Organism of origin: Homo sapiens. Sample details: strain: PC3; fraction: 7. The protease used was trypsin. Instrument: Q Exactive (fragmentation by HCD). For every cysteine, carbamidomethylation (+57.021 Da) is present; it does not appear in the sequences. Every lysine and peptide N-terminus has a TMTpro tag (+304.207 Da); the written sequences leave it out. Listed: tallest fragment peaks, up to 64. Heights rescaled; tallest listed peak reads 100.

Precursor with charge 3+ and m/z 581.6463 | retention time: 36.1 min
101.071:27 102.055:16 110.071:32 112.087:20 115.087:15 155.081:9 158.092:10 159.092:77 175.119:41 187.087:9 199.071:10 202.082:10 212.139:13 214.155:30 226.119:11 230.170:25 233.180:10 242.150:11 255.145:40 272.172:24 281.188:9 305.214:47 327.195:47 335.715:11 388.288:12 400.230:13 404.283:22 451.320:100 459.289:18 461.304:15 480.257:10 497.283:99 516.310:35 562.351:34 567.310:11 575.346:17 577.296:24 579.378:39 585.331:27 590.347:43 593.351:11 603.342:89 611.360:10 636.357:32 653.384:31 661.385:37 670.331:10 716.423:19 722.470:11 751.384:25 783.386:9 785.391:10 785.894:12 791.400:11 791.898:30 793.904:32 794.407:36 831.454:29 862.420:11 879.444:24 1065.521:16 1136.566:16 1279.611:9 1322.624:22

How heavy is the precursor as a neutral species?
That works out to 1741.917 Da: (m/z − 1.00728) × 3.

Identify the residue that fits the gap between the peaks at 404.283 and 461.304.
The gap is 57.021, which matches glycine (G), residue mass 57.021.

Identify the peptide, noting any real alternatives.
VGEAWQDRPGAPR, probability 99%

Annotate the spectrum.
101.071	imm Q
102.055	imm E
112.087	imm R-17
155.081	PG internal
158.092	y1-17
159.092	imm W
175.119	y1
226.119	PGA internal
255.145	y2-17
272.172	y2
305.214	tag ion
327.195	y6(2+)
400.230	y4
404.283	b1
461.304	b2
480.257	y5-17
497.283	y5
562.351	a3
577.296	y10(2+)
590.347	b3
636.357	y6-17
653.384	y6
661.385	b4
670.331	y12(2+)
751.384	y7-17
879.444	y8-17
1065.521	y9-17
1136.566	y10-17
1322.624	y12-17